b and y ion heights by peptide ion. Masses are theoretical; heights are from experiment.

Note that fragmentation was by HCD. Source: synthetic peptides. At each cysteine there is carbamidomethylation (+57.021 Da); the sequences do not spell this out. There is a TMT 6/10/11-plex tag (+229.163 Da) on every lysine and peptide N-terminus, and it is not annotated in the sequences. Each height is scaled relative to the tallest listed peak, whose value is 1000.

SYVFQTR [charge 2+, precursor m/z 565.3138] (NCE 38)
#1 175.1190  770 = y1
#2 276.1666  100 = y2
#3 317.2022  330 = b1
#4 404.2252  60 = y3
#5 480.2656  610 = b2
#6 579.3340  1000 = b3
#7 650.3621  90 = y5
#8 726.4024  400 = b4
#9 813.4254  130 = y6
#10 854.4610  150 = b5

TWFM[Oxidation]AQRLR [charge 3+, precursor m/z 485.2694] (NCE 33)
#1 175.1190  1000 = y1
#2 222.6557  30 = y3^2+
#3 286.6850  70 = y4^2+
#4 288.2030  220 = y2
#5 322.2036  280 = y5^2+
#6 331.2179  280 = b1
#7 395.7213  110 = y6^2+
#8 469.2555  60 = y7^2+
#9 517.2972  960 = b2
#10 562.2951  70 = y8^2+
#11 572.3627  50 = y4
#12 583.8026  320 = b7^2+
#13 640.3446  140 = b8^2+
#14 643.3998  60 = y5
#15 664.3656  700 = b3
#16 811.4010  50 = b4
#17 882.4381  20 = b5

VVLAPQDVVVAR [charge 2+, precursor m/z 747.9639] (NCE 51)
#1 175.1190  560 = y1
#2 246.1561  120 = y2
#3 329.2386  1000 = b1
#4 345.2245  70 = y3
#5 428.3070  770 = b2
#6 444.2929  60 = y4
#7 541.3911  580 = b3
#8 543.3613  270 = y5
#9 612.4282  500 = b4
#10 658.3882  30 = y6
#11 786.4468  10 = y7
#12 883.4996  30 = y8
#13 952.5665  60 = b7
#14 954.5367  20 = y9
#15 1067.6207  10 = y10

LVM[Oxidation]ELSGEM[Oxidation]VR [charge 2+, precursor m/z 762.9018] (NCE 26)
#1 175.1190  406 = y1
#2 343.2543  1000 = b1
#3 404.2051  99 = y7^2+
#4 421.2228  472 = y3
#5 442.3227  780 = b2
#6 589.3581  121 = b3
#7 607.2868  66 = y5
#8 694.3188  143 = y6
#9 718.4007  406 = b4
#10 807.4029  527 = y7
#11 831.4847  330 = b5
#12 918.5168  308 = b6
#13 936.4455  242 = y8
#14 1083.4810  374 = y9
#15 1104.5808  450 = b8
#16 1182.5493  450 = y10
#17 1350.6847  275 = b10

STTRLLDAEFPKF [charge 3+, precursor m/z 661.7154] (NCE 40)
#1 166.0863  70 = y1
#2 310.7021  70 = y3^2+
#3 317.2022  100 = b1
#4 338.2030  290 = b4^2+
#5 394.7450  60 = b5^2+
#6 418.2499  100 = b2
#7 451.2870  70 = b6^2+
#8 508.8005  1000 = b7^2+
#9 519.2976  80 = b3
#10 523.3442  230 = y2
#11 544.3191  80 = b8^2+
#12 598.3317  20 = y8^2+
#13 608.8404  320 = b9^2+
#14 620.3969  910 = y3
#15 675.3987  40 = b4
#16 682.3746  100 = b10^2+
#17 730.9009  40 = b11^2+
#18 767.4653  240 = y4
#19 788.4828  40 = b5
#20 833.9719  20 = y12^2+
#21 896.5079  40 = y5
#22 901.5668  20 = b6
#23 967.5450  160 = y6
#24 1016.5938  170 = b7
#25 1082.5720  40 = y7
#26 1087.6309  20 = b8
#27 1216.6735  120 = b9
#28 1363.7419  40 = b10

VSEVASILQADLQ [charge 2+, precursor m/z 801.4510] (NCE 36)
#1 147.0764  580 = y1
#2 260.1605  260 = y2
#3 329.2386  110 = b1
#4 375.1874  20 = y3
#5 416.2707  40 = b2
#6 446.2245  30 = y4
#7 545.3132  280 = b3
#8 644.3817  360 = b4
#9 715.4188  470 = b5
#10 802.4508  1000 = b6
#11 915.5349  590 = b7
#12 1028.6189  390 = b8
#13 1156.6775  80 = b9
#14 1227.7146  30 = b10
#15 1342.7416  130 = b11

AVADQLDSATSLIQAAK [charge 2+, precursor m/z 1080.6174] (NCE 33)
#1 301.2073  410 = b1
#2 376.2757  520 = y1
#3 400.2757  440 = b2
#4 447.3128  380 = y2
#5 471.3128  260 = b3
#6 518.3500  410 = y3
#7 586.3398  1000 = b4
#8 646.4086  420 = y4
#9 714.3984  270 = b5
#10 759.4926  210 = y5
#11 827.4824  190 = b6
#12 872.5767  90 = y6
#13 942.5094  400 = b7
#14 959.6087  120 = y7
#15 1029.5414  90 = b8
#16 1060.6564  130 = y8
#17 1100.5785  100 = b9
#18 1131.6935  70 = y9
#19 1201.6262  60 = b10
#20 1218.7255  220 = y10
#21 1288.6582  30 = b11
#22 1333.7524  100 = y11
#23 1401.7423  50 = b12
#24 1446.8365  40 = y12
#25 1514.8263  50 = b13
#26 1574.8951  70 = y13
#27 1642.8849  10 = b14
#28 1689.9220  20 = y14
#29 1713.9220  10 = b15
#30 1760.9591  20 = y15

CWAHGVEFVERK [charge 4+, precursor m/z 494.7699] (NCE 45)
#1 266.6920  80 = y2^2+
#2 376.2757  250 = y1
#3 380.7476  10 = y4^2+
#4 390.2009  1000 = b1
#5 392.6917  130 = b4^2+
#6 421.2025  200 = b5^2+
#7 443.9207  20 = y9^3+
#8 454.2818  80 = y5^2+
#9 470.7367  40 = b6^2+
#10 518.8030  50 = y6^2+
#11 532.3768  20 = y2
#12 535.2580  50 = b7^2+
#13 568.3373  30 = y7^2+
#14 576.2802  570 = b2
#15 596.8480  200 = y8^2+
#16 647.3173  510 = b3
#17 665.3774  30 = y9^2+
#18 760.4879  10 = y4
#19 784.3762  20 = b4
#20 841.3976  10 = b5
#21 907.5563  20 = y5
#22 1192.6887  30 = y8